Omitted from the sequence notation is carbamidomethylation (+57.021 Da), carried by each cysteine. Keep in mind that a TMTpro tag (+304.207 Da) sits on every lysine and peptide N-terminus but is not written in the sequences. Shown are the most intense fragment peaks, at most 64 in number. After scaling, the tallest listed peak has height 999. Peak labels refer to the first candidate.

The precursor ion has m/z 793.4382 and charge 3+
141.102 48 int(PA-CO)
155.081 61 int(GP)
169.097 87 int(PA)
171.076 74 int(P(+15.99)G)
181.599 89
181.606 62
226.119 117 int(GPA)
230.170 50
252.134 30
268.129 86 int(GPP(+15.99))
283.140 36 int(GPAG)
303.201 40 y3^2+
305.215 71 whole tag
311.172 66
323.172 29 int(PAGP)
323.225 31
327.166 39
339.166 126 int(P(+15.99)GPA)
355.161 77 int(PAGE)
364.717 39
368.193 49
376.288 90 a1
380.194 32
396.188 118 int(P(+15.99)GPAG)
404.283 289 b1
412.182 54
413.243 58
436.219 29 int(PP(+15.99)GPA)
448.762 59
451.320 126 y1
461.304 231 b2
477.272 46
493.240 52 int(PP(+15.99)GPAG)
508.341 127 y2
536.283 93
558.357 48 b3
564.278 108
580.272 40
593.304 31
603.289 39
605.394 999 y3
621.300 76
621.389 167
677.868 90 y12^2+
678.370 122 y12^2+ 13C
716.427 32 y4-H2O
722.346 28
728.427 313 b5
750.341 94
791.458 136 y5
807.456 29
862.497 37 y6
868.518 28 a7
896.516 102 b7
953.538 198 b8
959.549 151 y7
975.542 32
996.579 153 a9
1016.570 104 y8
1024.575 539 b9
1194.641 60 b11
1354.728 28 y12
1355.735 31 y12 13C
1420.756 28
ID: VGPP(+15.99)GPAGAP(+15.99)GPAGPAGEPGK
Certainty: 70%
Alternatives: n/a

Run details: Sample from Mus musculus. The study develops a luminescence-based high-throughput assay for GLUT4 translocation and identifies a small-molecule insulin sensitizer that acts through Unc119 proteins, independently of PPAR. Proteomics samples were TMTpro 16-plex labelled, pooled and fractionated, so each run holds a mix of conditions. Reduction, alkylation, SP3 cleanup, trypsin/Lys-C digestion, TMTpro-16plex labelling, pooling, basic pH reverse-phase fractionation (24 fractions, 12 analysed), stage-tip desalting, LC-MS/MS on Orbitrap Eclipse. Sample details: multiplex: pooled TMTpro-16plex channels of mixed experimental conditions. Cleaved with trypsin. Instrument: Orbitrap Eclipse, HCD.